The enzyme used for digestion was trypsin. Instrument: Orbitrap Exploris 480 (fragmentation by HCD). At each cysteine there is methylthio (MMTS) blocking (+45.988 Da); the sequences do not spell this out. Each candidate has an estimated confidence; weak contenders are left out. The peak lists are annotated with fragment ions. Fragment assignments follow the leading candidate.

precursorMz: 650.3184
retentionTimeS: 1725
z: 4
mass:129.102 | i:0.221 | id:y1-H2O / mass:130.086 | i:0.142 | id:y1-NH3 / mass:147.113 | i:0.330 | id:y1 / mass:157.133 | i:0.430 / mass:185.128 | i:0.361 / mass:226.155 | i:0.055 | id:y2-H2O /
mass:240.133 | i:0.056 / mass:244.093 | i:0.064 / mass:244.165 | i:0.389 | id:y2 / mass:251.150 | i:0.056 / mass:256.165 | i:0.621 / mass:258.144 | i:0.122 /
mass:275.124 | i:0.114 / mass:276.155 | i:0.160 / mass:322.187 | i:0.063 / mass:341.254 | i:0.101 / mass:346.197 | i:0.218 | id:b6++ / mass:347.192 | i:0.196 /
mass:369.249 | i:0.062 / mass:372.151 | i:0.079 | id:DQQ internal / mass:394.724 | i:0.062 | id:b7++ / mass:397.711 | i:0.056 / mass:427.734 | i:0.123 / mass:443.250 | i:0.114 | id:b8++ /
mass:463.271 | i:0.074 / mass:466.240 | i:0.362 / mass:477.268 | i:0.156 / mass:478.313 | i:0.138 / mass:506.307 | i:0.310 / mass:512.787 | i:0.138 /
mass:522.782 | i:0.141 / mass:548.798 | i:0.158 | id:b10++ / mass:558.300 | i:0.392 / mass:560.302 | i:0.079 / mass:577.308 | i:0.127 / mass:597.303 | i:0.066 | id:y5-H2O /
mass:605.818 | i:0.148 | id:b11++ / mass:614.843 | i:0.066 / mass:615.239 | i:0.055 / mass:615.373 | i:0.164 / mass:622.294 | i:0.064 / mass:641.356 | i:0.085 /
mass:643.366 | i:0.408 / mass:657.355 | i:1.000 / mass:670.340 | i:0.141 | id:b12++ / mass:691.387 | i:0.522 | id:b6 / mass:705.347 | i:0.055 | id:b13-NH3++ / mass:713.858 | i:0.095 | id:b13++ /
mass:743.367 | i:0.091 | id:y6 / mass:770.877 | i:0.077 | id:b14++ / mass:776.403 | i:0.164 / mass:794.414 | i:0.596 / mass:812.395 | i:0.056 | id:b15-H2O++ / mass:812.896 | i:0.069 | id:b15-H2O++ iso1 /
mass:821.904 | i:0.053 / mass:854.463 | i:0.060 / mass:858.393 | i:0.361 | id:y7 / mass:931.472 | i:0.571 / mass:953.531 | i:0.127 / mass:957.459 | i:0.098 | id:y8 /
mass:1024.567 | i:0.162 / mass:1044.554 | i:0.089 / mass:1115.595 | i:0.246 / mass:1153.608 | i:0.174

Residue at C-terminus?
That is lysine (K).

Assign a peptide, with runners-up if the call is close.
* RPPKPDPPPNNESNTVDQQQDPK (high)

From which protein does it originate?
RRM domain-containing protein (AXG93_412s1230, A0A176VMV3), residues 205 to 227 (shared; other genes: 1).

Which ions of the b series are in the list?
b6, b7, b8, b10, b11, b12, b13 and b14.

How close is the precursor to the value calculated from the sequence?
Since the calculated m/z is 650.3190, the error works out to -1.0 ppm.